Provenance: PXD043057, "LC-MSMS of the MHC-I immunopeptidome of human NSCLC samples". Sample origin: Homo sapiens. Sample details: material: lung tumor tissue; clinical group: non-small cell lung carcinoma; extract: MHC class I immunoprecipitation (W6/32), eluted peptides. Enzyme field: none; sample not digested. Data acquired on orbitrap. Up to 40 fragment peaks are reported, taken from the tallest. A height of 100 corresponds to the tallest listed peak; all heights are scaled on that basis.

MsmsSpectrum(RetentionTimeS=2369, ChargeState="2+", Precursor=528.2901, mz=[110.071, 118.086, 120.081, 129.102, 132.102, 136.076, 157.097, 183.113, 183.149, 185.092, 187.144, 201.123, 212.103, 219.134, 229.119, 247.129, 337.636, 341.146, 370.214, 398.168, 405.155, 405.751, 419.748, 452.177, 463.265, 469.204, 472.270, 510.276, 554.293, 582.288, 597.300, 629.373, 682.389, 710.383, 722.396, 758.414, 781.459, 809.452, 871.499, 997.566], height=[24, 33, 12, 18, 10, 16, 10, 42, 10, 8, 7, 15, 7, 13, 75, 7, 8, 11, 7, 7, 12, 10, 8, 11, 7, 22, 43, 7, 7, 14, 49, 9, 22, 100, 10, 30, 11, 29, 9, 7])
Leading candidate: KPNEGAIVEV (good, 90%)
Modifications: none
Calculated monoisotopic mass: 1054.5659 Da
Precursor error: -0.2 ppm
Matched intensity: 50%
Bonds covered: 4 of 9
Precursor neutral mass: 1054.566 Da
Stretches of unproven order: K1-A6
Peak identities: y1 at 118.086; y2-H2O at 229.119; y2 at 247.129; PNE internal at 341.146; PNEG internal at 398.168; PNEGA internal at 469.204; PNEGAI internal at 582.288; b6 at 597.300; a7 at 682.389; b7 at 710.383; a8 at 781.459; b8 at 809.452